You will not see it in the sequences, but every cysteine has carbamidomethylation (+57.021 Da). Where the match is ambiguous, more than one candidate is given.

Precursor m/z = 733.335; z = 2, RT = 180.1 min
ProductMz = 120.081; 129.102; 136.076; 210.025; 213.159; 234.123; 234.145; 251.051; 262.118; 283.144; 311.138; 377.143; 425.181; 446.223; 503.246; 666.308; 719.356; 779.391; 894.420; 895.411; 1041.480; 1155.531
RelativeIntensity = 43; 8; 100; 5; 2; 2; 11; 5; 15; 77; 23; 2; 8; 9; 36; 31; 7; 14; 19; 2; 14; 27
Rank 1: YFNFDIYGPDSK
Posterior probability: 99%
PTMs: none
Calculated mass: 1464.6561 Da
Intensity explained: 95%
Bond coverage: 8 of 11
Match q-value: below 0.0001
Protein: Lysine / arginine / ornithine ABC transporter-periplasmic binding protein (argT, Q88EH7)
Organism: Pseudomonas putida
Observed mass: 1464.655 Da
Matched peaks:
120.081	Imm-F
129.102	y1-H2O
136.076	Imm-Y
234.123	int FN-CO
234.145	y2
262.118	int FN
283.144	a2
311.138	b2
377.143	int NFD
425.181	b3
446.223	y4
503.246	y5
666.308	y6
779.391	y7
894.420	y8
1041.480	y9
1155.531	y10

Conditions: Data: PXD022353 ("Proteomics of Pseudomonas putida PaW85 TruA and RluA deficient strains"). The biological material was derived from Pseudomonas putida KT2440. The sample: strain: PaW85 (KT2440 isogenic); material: whole cells; genotype: truA deletion; medium: M9 glucose + casamino acids; time: mid-log phase. The enzyme used for digestion was trypsin. Data were collected on LTQ Orbitrap XL.